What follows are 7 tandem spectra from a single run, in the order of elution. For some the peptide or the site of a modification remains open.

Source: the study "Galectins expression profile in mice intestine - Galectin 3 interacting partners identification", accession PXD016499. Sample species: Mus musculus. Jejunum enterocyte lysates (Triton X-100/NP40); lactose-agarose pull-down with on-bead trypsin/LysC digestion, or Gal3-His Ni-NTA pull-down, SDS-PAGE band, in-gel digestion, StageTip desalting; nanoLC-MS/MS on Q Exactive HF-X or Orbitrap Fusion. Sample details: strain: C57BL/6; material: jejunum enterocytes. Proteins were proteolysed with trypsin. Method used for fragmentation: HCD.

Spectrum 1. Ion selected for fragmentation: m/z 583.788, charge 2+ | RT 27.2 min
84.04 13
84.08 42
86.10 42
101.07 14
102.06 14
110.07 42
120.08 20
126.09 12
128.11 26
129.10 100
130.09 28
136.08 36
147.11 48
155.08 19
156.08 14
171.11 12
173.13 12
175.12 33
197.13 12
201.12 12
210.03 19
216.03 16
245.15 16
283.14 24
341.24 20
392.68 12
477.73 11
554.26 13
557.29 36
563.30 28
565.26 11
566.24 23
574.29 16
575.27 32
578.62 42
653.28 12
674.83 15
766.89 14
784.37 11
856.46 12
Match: no reliable match

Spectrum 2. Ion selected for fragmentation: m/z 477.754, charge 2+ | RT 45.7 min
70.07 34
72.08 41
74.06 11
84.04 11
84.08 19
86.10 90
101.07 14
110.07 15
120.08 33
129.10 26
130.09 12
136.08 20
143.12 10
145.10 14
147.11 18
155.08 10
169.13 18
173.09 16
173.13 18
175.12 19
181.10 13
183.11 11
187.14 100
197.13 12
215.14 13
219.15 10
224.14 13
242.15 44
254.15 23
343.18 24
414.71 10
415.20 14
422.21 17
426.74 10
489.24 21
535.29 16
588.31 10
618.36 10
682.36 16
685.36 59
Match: [+42.0106]-NLPVGEAGR (confidence 0.80)
Peak identities: 175.12: y1 | 489.24: y5 | 588.31: y6 | 685.36: y7 | 343.18: y7++ | 242.15: a2 | 254.15: int(PVG) | 70.07: imm. P | 72.08: imm. V | 84.04: imm. E-H2O | 86.10: imm. L/I

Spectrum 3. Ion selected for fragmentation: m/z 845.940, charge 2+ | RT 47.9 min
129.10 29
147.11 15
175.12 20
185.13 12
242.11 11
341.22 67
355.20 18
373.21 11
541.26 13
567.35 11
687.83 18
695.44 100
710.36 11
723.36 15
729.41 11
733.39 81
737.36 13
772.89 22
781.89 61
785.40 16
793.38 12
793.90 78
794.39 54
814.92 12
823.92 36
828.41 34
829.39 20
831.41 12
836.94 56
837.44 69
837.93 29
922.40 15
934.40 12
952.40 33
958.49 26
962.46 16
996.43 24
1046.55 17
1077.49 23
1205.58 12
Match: IASTLKDNDPPIAVAK with a calcium ion in place of two protons (+37.947 Da); the site is not settled (confidence 0.90)
Source protein: Protein disulfide-isomerase A4 (Pdia4, P08003)
Peak identities: 147.11: y1 | 695.44: y7 | 962.46: y9 | 1077.49: y10 | 1205.58: y11 | 710.36: y13++ | 185.13: b2 | 373.21: b4 | 729.41: b7 | 996.43: b9 | 687.83: b13++ | 737.36: b14++ | 772.89: b15++ | 129.10: y1-H2O | 355.20: b4-H2O | 836.94: prec-H2O++ | 837.44: prec-H2O++ isotope

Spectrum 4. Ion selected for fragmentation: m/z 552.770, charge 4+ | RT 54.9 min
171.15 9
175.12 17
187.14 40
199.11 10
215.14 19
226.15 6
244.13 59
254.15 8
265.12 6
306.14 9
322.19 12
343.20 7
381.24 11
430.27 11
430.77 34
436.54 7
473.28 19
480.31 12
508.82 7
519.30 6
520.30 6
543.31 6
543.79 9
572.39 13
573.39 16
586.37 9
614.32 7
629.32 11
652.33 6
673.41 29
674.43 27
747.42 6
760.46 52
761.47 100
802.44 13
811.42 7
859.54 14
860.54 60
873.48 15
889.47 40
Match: [+26.0157]-LNFSHGSHEYHAESIANIR (confidence 0.35)
Peak identities: 175.12: y1 | 473.28: y4 | 586.37: y5 | 802.44: y7 | 873.48: y8 | 254.15: b2 | 226.15: a2

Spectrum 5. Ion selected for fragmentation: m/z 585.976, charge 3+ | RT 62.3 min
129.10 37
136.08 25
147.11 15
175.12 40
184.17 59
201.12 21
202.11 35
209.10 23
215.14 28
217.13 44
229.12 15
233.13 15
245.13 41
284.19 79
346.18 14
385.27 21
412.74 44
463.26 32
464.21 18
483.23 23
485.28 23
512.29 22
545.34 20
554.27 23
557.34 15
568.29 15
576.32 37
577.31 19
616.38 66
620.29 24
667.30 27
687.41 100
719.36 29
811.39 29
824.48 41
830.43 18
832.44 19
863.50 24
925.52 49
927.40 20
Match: DLKPN[+0.9840]GANILVTEENK (confidence 0.65); DLKPNGAN[+0.9840]ILVTEENK (confidence 0.20)
The peaks do not settle the modification site.
Source protein: E3 ubiquitin-protein ligase HUWE1 (Huwe1, Q7TMY8)
Peak identities under the best match: 147.11: y1 | 620.29: y5 | 719.36: y6 | 832.44: y7 | 229.12: b2 | 811.39: b8 | 129.10: y1-H2O | 201.12: a2

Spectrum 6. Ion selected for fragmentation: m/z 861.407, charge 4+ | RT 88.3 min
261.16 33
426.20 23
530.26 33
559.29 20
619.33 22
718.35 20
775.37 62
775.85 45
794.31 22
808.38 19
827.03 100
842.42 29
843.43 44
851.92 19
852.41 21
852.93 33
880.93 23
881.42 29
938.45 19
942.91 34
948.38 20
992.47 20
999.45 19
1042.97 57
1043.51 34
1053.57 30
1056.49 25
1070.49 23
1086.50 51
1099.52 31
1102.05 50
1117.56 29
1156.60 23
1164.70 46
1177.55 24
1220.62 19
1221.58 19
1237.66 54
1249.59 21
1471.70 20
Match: [+57.0215]-C[+57.0215]FSIDNPGYEPEVVAVHPGGDTVAVGGTDGNVR (confidence 0.25); C[+57.0215]FSID[+57.0215]NPGYEPEVVAVHPGGDTVAVGGTDGNVR (confidence 0.15)
The peaks do not settle the modification site.
Peak identities under the best match: 718.35: y7 | 775.37: y8 | 1471.70: y16 | 1102.05: y23++ | 794.31: b6 | 948.38: b8 | 1249.59: b23++ | 880.93: y19-H2O++ | 881.42: y19-NH3++

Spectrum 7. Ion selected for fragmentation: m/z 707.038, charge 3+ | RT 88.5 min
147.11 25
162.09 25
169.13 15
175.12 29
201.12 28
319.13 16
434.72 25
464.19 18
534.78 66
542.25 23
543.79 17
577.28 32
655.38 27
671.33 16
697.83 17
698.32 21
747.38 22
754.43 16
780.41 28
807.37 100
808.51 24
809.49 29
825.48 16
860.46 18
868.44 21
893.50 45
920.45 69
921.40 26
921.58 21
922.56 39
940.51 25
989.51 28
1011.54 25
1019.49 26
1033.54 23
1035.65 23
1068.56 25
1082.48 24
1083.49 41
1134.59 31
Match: unidentified